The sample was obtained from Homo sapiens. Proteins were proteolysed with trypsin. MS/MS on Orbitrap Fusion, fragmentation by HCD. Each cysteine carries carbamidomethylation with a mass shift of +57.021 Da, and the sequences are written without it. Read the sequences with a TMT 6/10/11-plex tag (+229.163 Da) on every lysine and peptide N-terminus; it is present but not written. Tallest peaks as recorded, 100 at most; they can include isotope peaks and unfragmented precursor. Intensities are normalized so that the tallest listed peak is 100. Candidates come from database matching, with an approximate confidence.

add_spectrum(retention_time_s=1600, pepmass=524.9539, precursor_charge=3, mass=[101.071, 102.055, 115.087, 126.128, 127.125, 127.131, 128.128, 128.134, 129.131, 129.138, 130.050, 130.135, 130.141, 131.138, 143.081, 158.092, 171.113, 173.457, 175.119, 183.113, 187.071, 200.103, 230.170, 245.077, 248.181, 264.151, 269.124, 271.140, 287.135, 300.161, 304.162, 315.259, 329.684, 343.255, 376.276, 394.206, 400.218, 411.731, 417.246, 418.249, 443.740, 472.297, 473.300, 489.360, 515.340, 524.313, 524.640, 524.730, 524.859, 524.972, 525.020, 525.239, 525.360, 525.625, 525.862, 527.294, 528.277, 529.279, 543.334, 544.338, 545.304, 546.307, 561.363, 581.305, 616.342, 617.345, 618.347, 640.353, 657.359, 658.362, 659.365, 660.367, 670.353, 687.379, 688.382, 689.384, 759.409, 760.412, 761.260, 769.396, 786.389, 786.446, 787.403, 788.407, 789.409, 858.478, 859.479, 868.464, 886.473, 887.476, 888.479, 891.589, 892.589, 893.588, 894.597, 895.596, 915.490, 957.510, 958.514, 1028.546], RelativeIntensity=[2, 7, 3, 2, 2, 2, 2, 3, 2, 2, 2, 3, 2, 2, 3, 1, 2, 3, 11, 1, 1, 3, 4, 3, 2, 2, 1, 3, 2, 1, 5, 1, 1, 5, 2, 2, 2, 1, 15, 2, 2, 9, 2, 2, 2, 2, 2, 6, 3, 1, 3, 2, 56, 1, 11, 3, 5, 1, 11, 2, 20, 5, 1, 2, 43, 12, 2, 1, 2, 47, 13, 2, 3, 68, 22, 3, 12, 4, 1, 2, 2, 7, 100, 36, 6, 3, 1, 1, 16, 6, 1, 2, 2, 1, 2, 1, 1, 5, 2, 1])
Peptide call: LEADEVAAQLER - 0.99
PTMs: only the fixed ones; Elemental formula: C64[13C]4H114N17[15N]O24; Share of listed intensity explained: 83%; Cleavages seen: 11 of 11; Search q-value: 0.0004
Assigned peaks:
- 787.40: b5
- 687.38: y6
- 658.36: b4
- 616.34: y5
- 788.41: b5 13C
- 688.38: y6 13C
- 545.30: y4
- 886.47: b6
- 417.25: y3
- 659.37: b4 13C
- 759.41: a5
- 617.35: y5 13C
- 175.12: y1
- 543.33: b3
- 472.30: b2
- 102.06: imm. E
- 786.45: y7
- 789.41: b5 13C2
- 887.48: b6 13C
- 528.28: y4-NH3
- 304.16: y2
- 957.51: b7
- 546.31: y4 13C
- 343.26: b1
- 230.17: tag ion
- 760.41: a5 13C
- 689.38: y6 13C2
- 271.14: AAQ internal
- 245.08: DE internal
- 200.10: AQ internal
- 858.48: a6
- 527.29: y4-H2O
- 115.09: AA-CO internal
- 128.13: reporter
- 670.35: y6-NH3
- 130.14: reporter
- 143.08: AA internal
- 418.25: y3 13C
- 264.15: y4-H2O++
- 400.22: y3-NH3
- 544.34: b3 13C
- 126.13: reporter
- 660.37: b4 13C2
- 129.13: reporter
- 958.51: b7 13C
- 127.13: reporter
- 128.13: reporter
- 127.13: reporter
- 130.14: reporter
- 131.14: reporter
- 618.35: y5 13C2
- 129.14: reporter
- 287.14: y2-NH3
- 473.30: b2 13C
- 101.07: imm. Q
- 171.11: VA internal
- 515.34: a3
- 769.40: b5-H2O
- 158.09: y1-NH3
- 529.28: y4-NH3 13C
- 888.48: b6 13C2
- 187.07: AD internal
- 1028.55: b8
- 640.35: b4-H2O
- 868.46: b6-H2O
- 915.49: y8
- 859.48: a6 13C
- 315.26: a1
- 300.16: y5-NH3++